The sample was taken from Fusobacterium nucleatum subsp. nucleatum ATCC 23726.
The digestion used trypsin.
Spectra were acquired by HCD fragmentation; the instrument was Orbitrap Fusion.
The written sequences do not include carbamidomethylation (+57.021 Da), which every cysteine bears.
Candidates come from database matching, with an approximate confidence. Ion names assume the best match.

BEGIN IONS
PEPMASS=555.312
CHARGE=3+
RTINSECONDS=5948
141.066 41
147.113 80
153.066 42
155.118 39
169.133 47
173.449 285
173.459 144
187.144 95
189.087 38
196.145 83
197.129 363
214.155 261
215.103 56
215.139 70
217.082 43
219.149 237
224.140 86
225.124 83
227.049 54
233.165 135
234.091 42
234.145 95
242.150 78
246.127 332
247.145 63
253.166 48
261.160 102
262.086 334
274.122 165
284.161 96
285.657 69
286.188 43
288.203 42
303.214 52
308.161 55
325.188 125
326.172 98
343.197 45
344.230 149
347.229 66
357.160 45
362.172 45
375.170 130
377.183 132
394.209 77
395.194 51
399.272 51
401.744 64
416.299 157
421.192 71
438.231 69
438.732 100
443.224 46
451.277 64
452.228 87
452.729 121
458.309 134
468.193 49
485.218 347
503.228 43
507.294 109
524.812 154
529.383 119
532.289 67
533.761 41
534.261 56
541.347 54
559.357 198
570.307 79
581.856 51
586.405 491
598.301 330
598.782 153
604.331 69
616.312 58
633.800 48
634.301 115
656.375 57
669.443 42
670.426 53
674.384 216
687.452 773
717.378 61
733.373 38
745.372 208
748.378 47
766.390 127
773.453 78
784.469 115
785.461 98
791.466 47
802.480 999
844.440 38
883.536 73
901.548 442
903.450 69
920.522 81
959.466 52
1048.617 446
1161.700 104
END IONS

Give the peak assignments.
y1 = 147.113, int LT-CO = 187.144, int DT-CO = 189.087, int LT-H2O = 197.129, a2 = 214.155, int VD = 215.103, int LT = 215.139, int DT = 217.082, int FV-CO = 219.149, b2-H2O = 224.140, b2-NH3 = 225.124, int IF-CO = 233.165, int TC-CO = 234.091, b2 = 242.150, int CI-CO = 246.127, int FV = 247.145, int IF = 261.160, int TC = 262.086, int CI = 274.122, y2-NH3 = 286.188, y2 = 303.214, b3-H2O = 325.188, b3-NH3 = 326.172, b3 = 343.197, y6 2+ = 344.230, int LTC-H2O = 357.160, int FVD = 362.172, int LTC = 375.170, y3-NH3 = 399.272, y7 2+ = 401.744, y3 = 416.299, int CIF = 421.192, y8 2+ = 451.277, b4-H2O = 485.218, b4 = 503.228, y9 2+ = 524.812, y4 = 529.383, y5 = 586.405, b5-H2O = 598.301, b5 = 616.312, y6-H2O = 669.443, y6-NH3 = 670.426, y6 = 687.452, b6-H2O = 745.372, y7-H2O = 784.469, y7 = 802.480, b7-H2O = 844.440, y8-H2O = 883.536, y8 = 901.548, b8-H2O = 959.466, y9 = 1048.617, y10 = 1161.700

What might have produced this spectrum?
QLTCIFVDTGLLRK - 0.99
Apparently also in the isolation window: LRFDFSHYEALTEEQLSK, charge 4, m/z 554.03; its peaks: y2 = 234.145, y3 = 347.229, b4 = 532.289, y5 = 604.331, y6 = 733.373, b6 = 766.390, b7 = 903.450